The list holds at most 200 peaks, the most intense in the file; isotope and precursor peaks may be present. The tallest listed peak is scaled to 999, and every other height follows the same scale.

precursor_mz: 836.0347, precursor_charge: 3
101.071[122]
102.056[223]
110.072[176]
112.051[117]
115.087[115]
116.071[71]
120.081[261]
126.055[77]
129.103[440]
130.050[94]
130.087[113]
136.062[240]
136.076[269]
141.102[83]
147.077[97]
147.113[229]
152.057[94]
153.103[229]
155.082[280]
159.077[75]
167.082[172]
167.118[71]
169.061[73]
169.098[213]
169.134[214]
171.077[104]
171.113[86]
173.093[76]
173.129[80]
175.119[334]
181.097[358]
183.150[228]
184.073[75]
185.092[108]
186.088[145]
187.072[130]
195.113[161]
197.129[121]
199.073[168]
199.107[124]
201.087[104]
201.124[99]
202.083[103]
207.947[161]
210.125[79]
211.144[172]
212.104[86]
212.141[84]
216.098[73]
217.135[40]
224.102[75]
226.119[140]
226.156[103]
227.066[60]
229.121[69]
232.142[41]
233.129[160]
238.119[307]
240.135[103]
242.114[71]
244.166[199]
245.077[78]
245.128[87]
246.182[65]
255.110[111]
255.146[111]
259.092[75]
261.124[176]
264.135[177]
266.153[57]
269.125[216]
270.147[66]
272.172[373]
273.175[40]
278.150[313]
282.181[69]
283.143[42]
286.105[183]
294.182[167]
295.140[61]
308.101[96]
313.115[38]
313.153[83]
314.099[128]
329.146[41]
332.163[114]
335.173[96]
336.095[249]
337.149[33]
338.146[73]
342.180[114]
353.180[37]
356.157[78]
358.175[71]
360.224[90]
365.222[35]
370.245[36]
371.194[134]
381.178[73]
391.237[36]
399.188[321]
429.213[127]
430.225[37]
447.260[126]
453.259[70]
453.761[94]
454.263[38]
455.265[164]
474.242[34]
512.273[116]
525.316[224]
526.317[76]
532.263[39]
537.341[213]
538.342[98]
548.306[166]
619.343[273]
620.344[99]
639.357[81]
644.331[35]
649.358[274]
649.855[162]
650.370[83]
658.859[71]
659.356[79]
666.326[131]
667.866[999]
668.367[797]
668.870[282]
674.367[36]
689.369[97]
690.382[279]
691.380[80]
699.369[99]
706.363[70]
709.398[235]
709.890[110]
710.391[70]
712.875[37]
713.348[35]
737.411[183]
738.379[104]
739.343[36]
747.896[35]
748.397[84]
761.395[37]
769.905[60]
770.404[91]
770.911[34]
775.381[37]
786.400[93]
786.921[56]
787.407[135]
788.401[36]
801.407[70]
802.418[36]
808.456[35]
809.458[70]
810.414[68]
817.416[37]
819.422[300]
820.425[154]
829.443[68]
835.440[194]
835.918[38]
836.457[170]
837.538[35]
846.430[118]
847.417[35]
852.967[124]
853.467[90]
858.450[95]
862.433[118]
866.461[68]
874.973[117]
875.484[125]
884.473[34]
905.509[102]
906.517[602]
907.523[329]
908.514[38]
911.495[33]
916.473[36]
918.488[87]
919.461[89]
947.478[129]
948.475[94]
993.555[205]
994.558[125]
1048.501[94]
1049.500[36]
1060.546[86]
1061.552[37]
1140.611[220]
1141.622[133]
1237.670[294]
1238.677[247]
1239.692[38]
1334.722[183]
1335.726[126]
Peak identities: 147.113 y1 +K | 246.182 y2 +V | 360.224 y3 +N | 447.260 y4 +S | 548.306 y5 +T | 619.343 y6 +A | 690.382 y7 +A | 819.422 y8 +E | 918.488 y9 +V | 370.245 b3 +KLQ | 699.369 b6 +AEE | 862.433 b7 +Y | 919.461 b8 +G | 1048.501 b9 +E | 129.103 y1-H2O | 130.087 y1-NH3 | 430.225 y4-NH3 | 801.407 y8-H2O | 212.141 b4-H2O++ | 101.071 Q immonium | 102.056 E immonium | 136.076 Y immonium | 620.344 y6 iso1 | 691.380 y7 iso1 | 820.425 y8 iso1 | 1049.500 b9 iso1
Rank 1: KLQAEEYGEEDS[+79.9663]EVEAATSNVK (90%)
Chemical formula: C101H161N26O46P | Monoisotopic mass: 2505.0796 Da | Mass error: +1.1 ppm | Share of listed intensity explained: 15% | Bonds covered: 14 of 21 | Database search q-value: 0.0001 | Source protein: DNA repair protein RAD16 (rad16, Q1K7P1) | Position in protein: 210-231 | Taxon: Neurospora crassa | Measured neutral mass: 2505.082 Da | Stretches of unproven order: K1-Q3, A4-E6, E10-E13

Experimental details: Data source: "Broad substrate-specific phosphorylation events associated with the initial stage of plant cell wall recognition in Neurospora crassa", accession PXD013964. This sample is of Neurospora crassa origin. For digestion, trypsin was used. Measured on Q Exactive.